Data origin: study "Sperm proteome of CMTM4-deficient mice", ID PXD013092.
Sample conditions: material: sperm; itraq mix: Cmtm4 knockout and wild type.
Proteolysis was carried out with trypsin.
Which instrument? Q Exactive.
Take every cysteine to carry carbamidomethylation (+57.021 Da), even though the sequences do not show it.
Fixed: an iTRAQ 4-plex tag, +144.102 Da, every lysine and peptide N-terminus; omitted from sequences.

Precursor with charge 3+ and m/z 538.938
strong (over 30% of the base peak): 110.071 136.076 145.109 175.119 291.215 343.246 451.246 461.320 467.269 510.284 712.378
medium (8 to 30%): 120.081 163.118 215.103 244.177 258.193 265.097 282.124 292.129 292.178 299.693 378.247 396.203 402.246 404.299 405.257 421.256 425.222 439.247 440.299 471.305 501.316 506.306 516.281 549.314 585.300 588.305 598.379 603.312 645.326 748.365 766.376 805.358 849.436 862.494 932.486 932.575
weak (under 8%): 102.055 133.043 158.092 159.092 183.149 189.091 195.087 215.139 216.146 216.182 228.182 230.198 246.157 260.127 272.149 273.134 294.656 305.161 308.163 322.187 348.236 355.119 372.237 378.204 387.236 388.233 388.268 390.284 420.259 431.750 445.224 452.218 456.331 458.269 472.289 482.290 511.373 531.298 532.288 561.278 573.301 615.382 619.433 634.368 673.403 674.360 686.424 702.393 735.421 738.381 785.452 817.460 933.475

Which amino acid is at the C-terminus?
Arginine [R].

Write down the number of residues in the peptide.
Its length is 11 residues.

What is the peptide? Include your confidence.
{"LEESYHYQVFR": "99%"}

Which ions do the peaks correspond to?
  175.119 y1
  322.187 y2
  421.256 y3
  549.314 y4
  712.378 y5
  849.436 y6
  425.222 y6²⁺
  258.193 b1
  387.236 b2
  516.281 b3
  603.312 b4
  766.376 b5
  452.218 b6²⁺
  158.092 y1-NH3
  305.161 y2-NH3
  532.288 y4-NH3
  585.300 b4-H2O
  748.365 b5-H2O
  230.198 a1
  738.381 a5
  102.055 imm. E
  110.071 imm. H
  120.081 imm. F
  136.076 imm. Y
  145.109 whole tag

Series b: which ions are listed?
b1, b2, b3, b4, b5 and b6.

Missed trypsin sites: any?
No, none.

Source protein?
Spectrin alpha chain, erythrocytic 1 (Spta1, P08032), residues 48 to 58.